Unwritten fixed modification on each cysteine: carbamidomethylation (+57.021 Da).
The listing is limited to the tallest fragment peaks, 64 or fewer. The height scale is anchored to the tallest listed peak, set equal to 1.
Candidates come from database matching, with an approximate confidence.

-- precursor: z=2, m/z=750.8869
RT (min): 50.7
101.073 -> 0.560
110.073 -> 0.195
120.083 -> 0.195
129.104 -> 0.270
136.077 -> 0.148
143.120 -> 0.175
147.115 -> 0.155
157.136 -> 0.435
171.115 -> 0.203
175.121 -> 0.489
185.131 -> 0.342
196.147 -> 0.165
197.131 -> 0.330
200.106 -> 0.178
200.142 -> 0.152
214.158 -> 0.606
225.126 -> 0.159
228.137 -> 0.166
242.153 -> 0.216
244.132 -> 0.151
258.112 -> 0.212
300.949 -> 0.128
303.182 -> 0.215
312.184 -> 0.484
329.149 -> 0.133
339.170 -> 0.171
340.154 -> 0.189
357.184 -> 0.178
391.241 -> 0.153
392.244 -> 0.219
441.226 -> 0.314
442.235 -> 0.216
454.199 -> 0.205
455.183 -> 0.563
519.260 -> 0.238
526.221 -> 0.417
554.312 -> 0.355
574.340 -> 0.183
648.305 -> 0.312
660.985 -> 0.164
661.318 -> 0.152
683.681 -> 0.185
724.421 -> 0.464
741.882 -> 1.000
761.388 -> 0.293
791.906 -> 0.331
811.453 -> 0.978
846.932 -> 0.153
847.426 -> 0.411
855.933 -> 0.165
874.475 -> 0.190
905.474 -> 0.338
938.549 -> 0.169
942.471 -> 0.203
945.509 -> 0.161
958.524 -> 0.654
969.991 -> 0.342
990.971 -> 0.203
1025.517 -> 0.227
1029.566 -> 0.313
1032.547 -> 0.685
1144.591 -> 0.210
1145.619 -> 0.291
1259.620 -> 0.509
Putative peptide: QLDDAFSGIIEHR, high, 99%
Mods: none | Theoretical neutral mass: 1499.7369 Da | Precursor error: +14.9 ppm | Matched intensity: 52% | Bonds covered: 10 of 12 | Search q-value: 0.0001 | Protein: 5-amino-6-ribitylamino-2,4(1H, 3H)-pyrimidinedione 5'-phosphate phosphatase (Promiscuous) (ribZC, A0A1D2KYN2) | Location: 166-178 | Species: Brochothrix thermosphacta | Neutral mass: 1499.759 Da | Order not fixed by the main ion series: Q1-L2, G8-I9
Peaks accounted for:
a1	101.07
imm H	110.07
imm F	120.08
GI-CO internal	143.12
GI internal	171.12
y1	175.12
a2	214.16
b2-NH3	225.13
b2	242.15
y2	312.18
b3-H2O	339.17
b3-NH3	340.15
b3	357.18
y3	441.23
b4-H2O	454.20
b4-NH3	455.18
b5-NH3	526.22
y4	554.31
y6	724.42
precursor-H2O^2	741.88
y7	811.45
y8	958.52
y9	1029.57
y10	1144.59
y11	1259.62
Apparently also in the isolation window: LAQEVQGNEHISALIESEQR/3 at m/z 751.06, with b2 185.13, y2 303.18, b4 442.24, y4 519.26, y5 648.31, y6 761.39, y7 874.48, y8 945.51, y9 1032.55

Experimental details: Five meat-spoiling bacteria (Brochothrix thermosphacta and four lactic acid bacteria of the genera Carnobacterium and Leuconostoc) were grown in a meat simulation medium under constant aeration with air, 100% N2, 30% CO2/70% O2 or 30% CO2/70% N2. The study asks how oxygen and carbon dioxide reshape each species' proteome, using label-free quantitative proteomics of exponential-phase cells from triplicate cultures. Conditions of this sample: material: bacterial cells; medium: meat simulation medium; time: exponential growth phase. Protease used: trypsin. Measured on Q Exactive HF-X (HCD).